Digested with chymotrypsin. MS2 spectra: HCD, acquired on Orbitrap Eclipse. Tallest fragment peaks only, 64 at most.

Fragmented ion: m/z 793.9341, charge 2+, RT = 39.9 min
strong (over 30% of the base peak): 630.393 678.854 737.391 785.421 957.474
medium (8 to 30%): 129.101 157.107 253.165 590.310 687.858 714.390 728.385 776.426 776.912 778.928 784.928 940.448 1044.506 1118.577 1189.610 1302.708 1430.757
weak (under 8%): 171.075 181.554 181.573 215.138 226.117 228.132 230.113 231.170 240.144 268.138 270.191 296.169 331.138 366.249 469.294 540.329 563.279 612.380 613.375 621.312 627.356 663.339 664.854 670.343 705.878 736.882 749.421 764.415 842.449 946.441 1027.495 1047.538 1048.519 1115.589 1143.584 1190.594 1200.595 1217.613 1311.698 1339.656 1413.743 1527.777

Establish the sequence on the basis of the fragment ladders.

The neutral mass calculated from the precursor m/z 793.9341 and charge 2+ is 1585.854 Da.

With water plus a proton (19.018) as the starting point, the y ladder from the C-terminus reads:
y2 231.170: +212.152 = perhaps L/I + V (order unknown)
y 630.393: +399.223 = an open gap
y 1047.538: +417.145 = an open gap
y 1118.577: +71.039 = A
y 1189.610: +71.033 = A
y 1302.708: +113.098 = L/I
y 1430.757: +128.049 = Q
Delta (MH+ - last y): 156.10 = R

The b-ion series, read from the N-terminus, with a start of 1.007 (one proton):
b 469.294: +468.287 = an open gap
b 540.329: +71.035 = A
b 627.356: +87.027 = S
b 714.390: +87.034 = S
b 842.449: +128.059 = Q
b 957.474: +115.025 = D
b 1044.506: +87.032 = S
b 1143.584: +99.078 = V
b 1200.595: +57.011 = G
Step from the final b ion to the whole peptide (MH+ - H2O): 368.26 = an open gap

From b 1200.595, y 231.170 and the neutral mass: 156.10 = R

Sequence with mass gaps: RQLAASSQDSVGR<gap 212.152>. L = Leu or Ile.

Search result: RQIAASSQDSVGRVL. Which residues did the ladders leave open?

The gap of 212.152 is VL, calculated 212.152.
Calculated mass 1585.854 Da; observed 1585.854 Da.

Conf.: 99%
Interpreted peaks:
231.170 y2
630.393 y6
1047.538 y10
1118.577 y11
1189.610 y12
1302.708 y13
1430.757 y14
469.294 b4
540.329 b5
627.356 b6
714.390 b7
842.449 b8
957.474 b9
1044.506 b10
1143.584 b11
1200.595 b12
678.854 b13²⁺
728.385 b14²⁺
612.380 y6-H2O
1413.743 y14-NH3
268.138 b2-NH3
940.448 b9-NH3
563.279 b11-H2O²⁺
1339.656 b13-NH3
670.343 b13-NH3²⁺
784.928 p-H2O²⁺
785.421 p-NH3²⁺
230.113 int AAS